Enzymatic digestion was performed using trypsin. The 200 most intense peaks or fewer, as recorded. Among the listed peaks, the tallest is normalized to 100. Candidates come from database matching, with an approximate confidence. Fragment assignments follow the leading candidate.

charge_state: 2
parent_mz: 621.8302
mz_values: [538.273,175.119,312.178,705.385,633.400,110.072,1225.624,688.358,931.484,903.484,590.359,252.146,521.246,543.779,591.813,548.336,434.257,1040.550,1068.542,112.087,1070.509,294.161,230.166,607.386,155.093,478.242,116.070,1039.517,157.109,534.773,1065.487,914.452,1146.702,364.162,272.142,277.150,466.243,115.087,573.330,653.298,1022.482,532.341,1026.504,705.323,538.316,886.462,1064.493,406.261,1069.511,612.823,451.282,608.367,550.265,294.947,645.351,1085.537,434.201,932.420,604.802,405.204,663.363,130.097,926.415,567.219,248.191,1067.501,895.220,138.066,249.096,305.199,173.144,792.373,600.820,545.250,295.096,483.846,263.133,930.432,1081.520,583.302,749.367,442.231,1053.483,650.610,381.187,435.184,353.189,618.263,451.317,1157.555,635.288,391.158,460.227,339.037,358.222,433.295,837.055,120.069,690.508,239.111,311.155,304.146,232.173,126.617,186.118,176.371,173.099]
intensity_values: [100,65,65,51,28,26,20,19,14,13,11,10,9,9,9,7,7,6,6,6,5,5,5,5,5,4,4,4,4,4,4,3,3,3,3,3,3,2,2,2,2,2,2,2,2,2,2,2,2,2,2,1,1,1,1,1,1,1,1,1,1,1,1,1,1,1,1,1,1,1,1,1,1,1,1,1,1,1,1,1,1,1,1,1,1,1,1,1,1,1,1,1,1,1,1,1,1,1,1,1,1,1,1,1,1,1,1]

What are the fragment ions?
- 175.119: y1 +R
- 312.178: y2 +H
- 538.273: y4 +PE
- 653.298: y5 +D
- 405.204: y6^2 +R
- 434.257: b1 +[TMTpro]-E
- 590.359: b2 +R
- 705.385: b3 +D
- 931.484: b5 +PE
- 466.243: b5^2
- 1068.542: b6 +H
- 534.773: b6^2
- 157.109: y1-H2O
- 521.246: y4-NH3
- 635.288: y5-H2O
- 792.373: y6-NH3
- 573.330: b2-NH3
- 688.358: b3-NH3
- 914.452: b5-NH3
- 406.261: a1
- 903.484: a5
- 1040.550: a6
- 612.823: precursor-H2O^2
- 364.162: int. PEH
- 110.072: immonium H
- 112.087: immonium R-NH3

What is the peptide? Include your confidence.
{"[TMTpro]-ERDPEHR": "fairly high, 95%"}